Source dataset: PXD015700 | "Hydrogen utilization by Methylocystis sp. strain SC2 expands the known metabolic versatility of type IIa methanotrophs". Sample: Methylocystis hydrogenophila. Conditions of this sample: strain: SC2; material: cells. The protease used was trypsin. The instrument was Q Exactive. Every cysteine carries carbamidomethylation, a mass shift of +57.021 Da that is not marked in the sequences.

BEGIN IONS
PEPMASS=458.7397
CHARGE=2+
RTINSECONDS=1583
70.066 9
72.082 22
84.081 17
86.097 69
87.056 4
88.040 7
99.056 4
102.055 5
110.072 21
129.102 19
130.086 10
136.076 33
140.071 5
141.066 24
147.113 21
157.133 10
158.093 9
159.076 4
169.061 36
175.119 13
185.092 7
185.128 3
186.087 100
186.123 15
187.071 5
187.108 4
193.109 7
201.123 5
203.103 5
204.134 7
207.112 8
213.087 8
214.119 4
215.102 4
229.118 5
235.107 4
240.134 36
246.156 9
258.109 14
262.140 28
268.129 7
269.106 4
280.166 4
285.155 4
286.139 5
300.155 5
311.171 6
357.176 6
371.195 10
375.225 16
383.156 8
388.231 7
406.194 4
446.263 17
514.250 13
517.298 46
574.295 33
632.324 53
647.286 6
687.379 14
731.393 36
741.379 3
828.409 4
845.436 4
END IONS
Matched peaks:
| m/z | ion |
|---|---|
| 72.082 | imm(V) |
| 84.081 | imm(K-NH3) |
| 86.097 | imm(L/I) |
| 87.056 | imm(N) |
| 88.040 | imm(D) |
| 129.102 | y1-H2O |
| 130.086 | y1-NH3 |
| 147.113 | y1 |
| 157.133 | internal AL-CO |
| 158.093 | a2 |
| 159.076 | internal DA-CO |
| 169.061 | b2-NH3 |
| 185.128 | internal AL |
| 186.087 | b2 |
| 186.123 | internal NV-CO |
| 187.071 | internal DA |
| 187.108 | internal VD-CO |
| 201.123 | internal LD-CO |
| 214.119 | internal NV |
| 215.102 | internal VD |
| 229.118 | internal LD |
| 258.109 | internal DAA |
| 262.140 | y2 |
| 268.129 | b3-NH3 |
| 285.155 | b3 |
| 286.139 | internal VDA |
| 300.155 | internal ALD |
| 357.176 | internal VDAA |
| 371.195 | internal DAAL |
| 375.225 | y3 |
| 383.156 | b4-NH3 |
| 446.263 | y4 |
| 517.298 | y5 |
| 632.324 | y6 |
| 731.393 | y7 |
| 828.409 | y8-NH3 |
| 845.436 | y8 |
ID: ANVDAALDK
How sure: near certain, 99%
Modified residues: none | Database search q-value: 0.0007 | Order not shown by the fragments: none